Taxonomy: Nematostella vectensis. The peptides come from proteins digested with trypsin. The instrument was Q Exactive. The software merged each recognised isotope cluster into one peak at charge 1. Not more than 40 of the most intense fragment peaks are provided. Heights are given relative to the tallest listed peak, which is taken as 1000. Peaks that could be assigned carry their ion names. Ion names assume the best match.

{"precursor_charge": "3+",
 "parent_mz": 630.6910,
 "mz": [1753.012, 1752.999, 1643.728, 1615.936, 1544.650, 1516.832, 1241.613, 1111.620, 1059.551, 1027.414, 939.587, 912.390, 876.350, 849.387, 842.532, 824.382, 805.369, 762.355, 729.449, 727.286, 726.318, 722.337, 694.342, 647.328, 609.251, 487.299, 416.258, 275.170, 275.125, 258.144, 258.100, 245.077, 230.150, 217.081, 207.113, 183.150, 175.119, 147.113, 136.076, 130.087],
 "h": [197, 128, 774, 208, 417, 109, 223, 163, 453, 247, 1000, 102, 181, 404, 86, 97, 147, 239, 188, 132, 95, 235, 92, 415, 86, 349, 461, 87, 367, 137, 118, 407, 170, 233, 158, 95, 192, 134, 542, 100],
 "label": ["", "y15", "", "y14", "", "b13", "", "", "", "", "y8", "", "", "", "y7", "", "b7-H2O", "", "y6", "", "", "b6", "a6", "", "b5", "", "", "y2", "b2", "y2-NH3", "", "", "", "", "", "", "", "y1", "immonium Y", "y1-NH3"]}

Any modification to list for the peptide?
No.

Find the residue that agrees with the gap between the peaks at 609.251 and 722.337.
For a gap of 113.086, the match is leucine or isoleucine (L/I), with residue mass 113.084.

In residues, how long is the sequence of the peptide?
16 residues long.

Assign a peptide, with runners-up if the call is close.
HHYNGITKPLLLEVQK
Confidence in the match: 0.99
Could also be: nothing close

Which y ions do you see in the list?
y1, y2, y6, y7, y8, y14 and y15.

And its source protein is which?
Acid phosphatase (NEMVEDRAFT_v1g239170, A7RLP2), residues 224 to 239.

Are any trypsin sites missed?
No missed sites.